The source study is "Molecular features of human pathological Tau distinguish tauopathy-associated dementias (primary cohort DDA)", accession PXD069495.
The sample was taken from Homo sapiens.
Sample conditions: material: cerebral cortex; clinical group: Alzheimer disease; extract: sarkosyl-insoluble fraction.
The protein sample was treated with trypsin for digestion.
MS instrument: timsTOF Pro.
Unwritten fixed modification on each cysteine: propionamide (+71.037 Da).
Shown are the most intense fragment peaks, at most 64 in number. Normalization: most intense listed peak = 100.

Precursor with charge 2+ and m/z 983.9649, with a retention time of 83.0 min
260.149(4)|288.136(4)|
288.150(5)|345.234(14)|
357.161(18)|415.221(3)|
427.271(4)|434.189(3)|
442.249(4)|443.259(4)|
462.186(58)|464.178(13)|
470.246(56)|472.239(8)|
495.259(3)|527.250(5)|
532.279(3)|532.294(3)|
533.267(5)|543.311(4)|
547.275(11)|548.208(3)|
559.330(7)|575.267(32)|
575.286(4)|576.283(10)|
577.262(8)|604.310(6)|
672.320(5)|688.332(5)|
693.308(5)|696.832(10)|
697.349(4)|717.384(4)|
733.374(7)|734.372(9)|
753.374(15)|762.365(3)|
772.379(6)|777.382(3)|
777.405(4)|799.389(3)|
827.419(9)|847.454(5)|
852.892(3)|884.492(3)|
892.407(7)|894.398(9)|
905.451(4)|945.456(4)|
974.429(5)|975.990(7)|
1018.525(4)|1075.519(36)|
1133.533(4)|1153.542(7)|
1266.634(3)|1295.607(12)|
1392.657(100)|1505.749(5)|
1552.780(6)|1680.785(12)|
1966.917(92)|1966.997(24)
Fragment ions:
733.37 → y6
1075.52 → y10
1295.61 → y12 +GY
1392.66 → y13 +P
696.83 → y13^2
1505.75 → y14 +L
753.37 → y14^2
288.14 → b2 +CL
462.19 → b3 +C
575.27 → b4 +L
672.32 → b5 +P
892.41 → b7 +GY
427.27 → y4-NH3
472.24 → y8-H2O^2
434.19 → a3
547.28 → a4
1966.92 → parent
Suggested sequence: CLCLPGYGGDLCDVGLR (90%)
Formula: C83H135N23O26S3 | Monoisotopic mass: 1965.9111 Da | Explained intensity: 54% | Bonds covered: 6 of 16 | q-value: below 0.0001 | Observed mass: 1965.915 Da | Stretches of unproven order: C1-L2, G6-Y7, G8-L11, C12-R17